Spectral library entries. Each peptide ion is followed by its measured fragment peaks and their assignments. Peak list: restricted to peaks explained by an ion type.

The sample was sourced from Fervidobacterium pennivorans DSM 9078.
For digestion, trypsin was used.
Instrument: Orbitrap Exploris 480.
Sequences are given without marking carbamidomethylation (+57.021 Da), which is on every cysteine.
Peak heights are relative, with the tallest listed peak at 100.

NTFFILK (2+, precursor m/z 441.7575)
120.080 83 "imm. F"
129.102 64 "y_1-H2O"
130.086 57 "y_1-NH3"
147.113 100 "y_1"
188.103 63 "a_2"
198.087 11 "b_2-H2O"
199.071 5 "b_2-NH3"
199.179 8 "int IL-CO"
216.098 26 "b_2"
221.128 20 "int TF-CO"
227.175 5 "int IL"
231.113 30 "int TF-H2O"
233.165 16 "int FI-CO"
242.186 13 "y_2-H2O"
249.122 10 "int TF"
260.197 95 "y_2"
261.159 25 "int FI"
267.148 18 "int FF-CO"
295.144 51 "int FF"
334.214 3 "y_5²⁺"
345.155 7 "b_3-H2O"
346.136 8 "b_3-NH3"
363.162 3 "b_3"
373.280 38 "y_3"
378.180 6 "int TFF-H2O"
396.192 15 "int TFF"
408.227 26 "int FFI"
432.751 4 "precursor-H2O²⁺"
433.248 7 "precursor-NH3²⁺"
492.222 11 "b_4-H2O"
493.211 8 "b_4-NH3"
520.348 84 "y_4"
605.309 4 "b_5-H2O"
667.416 46 "y_5"
768.458 14 "y_6"
Est. probability: 99%